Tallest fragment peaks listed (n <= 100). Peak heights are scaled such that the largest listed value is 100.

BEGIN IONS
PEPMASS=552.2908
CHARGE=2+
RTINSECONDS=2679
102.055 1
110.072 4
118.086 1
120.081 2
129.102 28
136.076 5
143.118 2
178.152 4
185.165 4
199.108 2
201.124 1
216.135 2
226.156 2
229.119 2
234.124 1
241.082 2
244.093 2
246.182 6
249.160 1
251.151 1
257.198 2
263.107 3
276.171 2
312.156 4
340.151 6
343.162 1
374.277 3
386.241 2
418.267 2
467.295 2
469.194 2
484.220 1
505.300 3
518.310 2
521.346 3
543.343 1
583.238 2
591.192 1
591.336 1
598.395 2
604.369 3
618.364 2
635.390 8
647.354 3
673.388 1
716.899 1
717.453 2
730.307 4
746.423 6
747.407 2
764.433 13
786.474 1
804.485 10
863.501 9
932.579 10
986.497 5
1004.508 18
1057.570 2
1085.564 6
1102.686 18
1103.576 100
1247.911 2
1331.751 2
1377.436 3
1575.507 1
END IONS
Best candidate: (pyro)-QEVENFKKV - 0.99
Modified residues: cyclisation to pyroglutamate on the N-terminus; Monoisotopic mass: 1102.5659 Da; Precursor mass error: +1.1 ppm; Bonds covered: 7 of 8; Order not shown by the fragments: Q1-E2
Identified fragments: 102.055 = imm. E; 118.086 = y1; 120.081 = imm. F; 241.082 = b2; 246.182 = y2; 312.156 = a3; 340.151 = b3; 343.162 = internal VEN; 374.277 = y3; 469.194 = b4; 518.310 = internal NFKK; 521.346 = y4; 583.238 = b5; 618.364 = y5-NH3; 635.390 = y5; 730.307 = b6; 746.423 = y6-H2O; 747.407 = y6-NH3; 764.433 = y6; 863.501 = y7; 986.497 = b8; 1103.576 = p

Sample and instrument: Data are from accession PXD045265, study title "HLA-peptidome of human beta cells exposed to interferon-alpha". The sample was prepared from Homo sapiens. Sample preparation did not include digestion with a protease. Instrument used: Q Exactive HF.